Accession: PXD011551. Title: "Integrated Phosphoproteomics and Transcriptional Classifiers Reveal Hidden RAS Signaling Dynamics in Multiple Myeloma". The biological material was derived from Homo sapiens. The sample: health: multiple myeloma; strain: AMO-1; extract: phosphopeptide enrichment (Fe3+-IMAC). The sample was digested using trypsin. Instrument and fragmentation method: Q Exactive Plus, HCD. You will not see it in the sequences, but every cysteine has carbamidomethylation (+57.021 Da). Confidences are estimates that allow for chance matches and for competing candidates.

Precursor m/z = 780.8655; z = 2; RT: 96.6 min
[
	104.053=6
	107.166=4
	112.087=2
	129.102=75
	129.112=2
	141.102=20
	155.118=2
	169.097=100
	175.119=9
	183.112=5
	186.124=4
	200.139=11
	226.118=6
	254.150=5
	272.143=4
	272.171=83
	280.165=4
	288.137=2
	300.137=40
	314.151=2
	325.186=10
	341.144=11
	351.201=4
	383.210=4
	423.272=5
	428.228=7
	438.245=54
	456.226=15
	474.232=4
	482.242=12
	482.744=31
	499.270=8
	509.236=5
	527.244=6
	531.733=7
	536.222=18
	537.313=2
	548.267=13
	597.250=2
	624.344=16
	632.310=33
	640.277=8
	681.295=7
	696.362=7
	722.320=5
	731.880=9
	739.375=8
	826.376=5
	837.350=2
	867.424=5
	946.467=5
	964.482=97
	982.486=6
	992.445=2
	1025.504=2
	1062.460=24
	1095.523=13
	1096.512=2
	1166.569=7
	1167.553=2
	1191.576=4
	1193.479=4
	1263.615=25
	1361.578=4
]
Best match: AKPAMPQDSVPS(ph)PR, 0.99
PTMs: phosphorylation on S12
Chemical formula: C63H106N19O23PS
Backbone bonds with an ion: 8 of 13
Protein: ATP-citrate synthase (ACLY, P53396)
Protein positions: 470-483
Taxon: Homo sapiens
Neutral mass: 1559.716 Da
Order not shown by the fragments: A1-K2, P3-A4, P6-Q7, S9-V10, P11-S12
Peak identities: imm. M at 104.053, imm. R-NH3 at 112.087, imm. R at 129.112, int PA-CO at 141.102, int PA at 169.097, y1 at 175.119, b2-NH3 at 183.112, b2 at 200.139, int PQ at 226.118, y2 at 272.171, b3-NH3 at 280.165, int PAM at 300.137, int PQD at 341.144, b4-NH3 at 351.201, int KPAM at 428.228, y4-H3PO4 at 438.245, b5-NH3 at 482.242, y9-H3PO4²⁺ at 482.744, b5 at 499.270, int PQDSV at 527.244, y9²⁺ at 531.733, y4 at 536.222, y5-H3PO4 at 537.313, y10-H3PO4²⁺ at 548.267, y10²⁺ at 597.250, y6-H3PO4 at 624.344, y12-H3PO4²⁺ at 632.310, int PAMPQD at 640.277, y12²⁺ at 681.295, y13-H3PO4²⁺ at 696.362, y6 at 722.320, precursor-H3PO4²⁺ at 731.880, y7-H3PO4 at 739.375, y7 at 837.350, y8-H3PO4 at 867.424, y9-H3PO4 at 964.482, b10 at 1025.504, y9 at 1062.460, y10-H3PO4 at 1095.523, y11-H3PO4 at 1166.569, b12-H3PO4 at 1191.576, y12-H3PO4 at 1263.615, y12 at 1361.578